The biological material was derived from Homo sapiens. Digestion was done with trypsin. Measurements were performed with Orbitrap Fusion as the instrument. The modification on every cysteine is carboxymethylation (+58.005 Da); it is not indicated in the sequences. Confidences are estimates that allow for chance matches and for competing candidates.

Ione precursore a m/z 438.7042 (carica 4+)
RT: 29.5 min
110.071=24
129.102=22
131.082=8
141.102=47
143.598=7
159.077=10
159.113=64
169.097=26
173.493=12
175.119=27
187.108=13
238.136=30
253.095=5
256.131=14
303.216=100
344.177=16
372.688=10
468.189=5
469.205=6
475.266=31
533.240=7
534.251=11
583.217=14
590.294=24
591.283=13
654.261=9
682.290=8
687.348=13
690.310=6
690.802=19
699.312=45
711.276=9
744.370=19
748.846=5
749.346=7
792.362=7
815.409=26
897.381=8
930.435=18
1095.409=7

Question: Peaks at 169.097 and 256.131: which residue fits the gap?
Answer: That is a gap of 87.034, so it matches serine (S) (residue mass 87.032).

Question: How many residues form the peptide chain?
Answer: Residue count: 17.

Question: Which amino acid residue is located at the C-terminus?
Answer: Arginine, R.

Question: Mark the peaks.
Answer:
| m/z | ion |
|---|---|
| 175.119 | y1 |
| 303.216 | y2 |
| 475.266 | y4 |
| 238.136 | y4 2+ |
| 590.294 | y5 |
| 687.348 | y6 |
| 344.177 | y6 2+ |
| 744.370 | y7 |
| 372.688 | y7 2+ |
| 815.409 | y8 |
| 930.435 | y9 |
| 534.251 | y10 2+ |
| 699.312 | y13 2+ |
| 748.846 | y14 2+ |
| 792.362 | y15 2+ |
| 169.097 | b2 |
| 256.131 | b3 |
| 469.205 | b9 2+ |
| 533.240 | b11 2+ |
| 143.598 | y2-NH3 2+ |
| 690.310 | y13-H2O 2+ |
| 690.802 | y13-NH3 2+ |
| 141.102 | a2 |
| 131.082 | int AS-CO |
| 159.077 | int AS |
| 159.113 | int SV-CO |
| 187.108 | int SV |
| 253.095 | int HD |
| 468.189 | int SENH |
| 110.071 | imm H |
| 749.346 | y14 2+ 13C |

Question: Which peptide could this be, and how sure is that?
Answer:
1) PASVSENHDAGPDGDKR (very high, 99%)

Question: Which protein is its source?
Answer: Band 4.1-like protein 1 (EPB41L1, Q9H4G0), residues 439 to 455.

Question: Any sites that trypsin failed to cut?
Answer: 1, C-terminal to K16.